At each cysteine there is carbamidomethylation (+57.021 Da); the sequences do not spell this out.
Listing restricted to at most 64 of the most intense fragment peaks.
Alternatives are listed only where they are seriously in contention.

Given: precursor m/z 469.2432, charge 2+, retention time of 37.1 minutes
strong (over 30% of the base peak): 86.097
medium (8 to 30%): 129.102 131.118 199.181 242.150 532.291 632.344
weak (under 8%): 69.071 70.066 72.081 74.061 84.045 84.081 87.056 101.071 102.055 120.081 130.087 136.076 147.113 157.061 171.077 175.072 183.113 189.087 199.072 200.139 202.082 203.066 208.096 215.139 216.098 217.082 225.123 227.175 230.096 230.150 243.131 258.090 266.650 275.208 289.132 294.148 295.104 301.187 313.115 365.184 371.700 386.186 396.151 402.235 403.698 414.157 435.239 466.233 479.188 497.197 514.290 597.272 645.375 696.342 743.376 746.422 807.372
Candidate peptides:
  IQVMTAM(ox)K, 0.99
Modified residues: oxidation on M7
Formula: C39H72N10O12S2
Precursor error: -5.8 ppm
Explained intensity: 56%
Protein match: Keto-hydroxyglutarate-aldolase/keto-deoxy-phosphogluconate aldolase (PBR_1315, D8DWQ9)
Precursor neutral mass: 936.472 Da
Order not fixed by the main ion series: I1-Q2
What each peak is: y1+ = 147.113 | y2+ = 294.148 | y3+ = 365.184 | y4+ = 466.233 | y5+ = 597.272 | y6+ = 696.342 | b2+ = 242.150 | y1-H2O+ = 129.102 | y1-NH3+ = 130.087 | y2-CH4SO+ = 230.150 | y3-CH4SO+ = 301.187 | y4-CH4SO+ = 402.235 | y6-CH4SO+ = 632.344 | y7-NH3+ = 807.372 | y7-H2O++ = 403.698 | b2-NH3+ = 225.123 | immonium V = 72.081 | immonium T = 74.061 | immonium Q-NH3 = 84.045 | immonium K-NH3 = 84.081 | immonium L/I = 86.097 | immonium Q = 101.071
Further peaks fit a co-eluting peptide: LIESNTTIPCKK, charge 3, m/z 468.59; its peaks: b2+ = 227.175 | y2+ = 275.208 | y3+ = 435.239 | y4+ = 532.291 | y5+ = 645.375 | y6+ = 746.422

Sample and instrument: Sample source (organism): Segatella baroniae B14. Protease: trypsin. For these measurements the instrument was Q Exactive HF and fragmentation was done by HCD.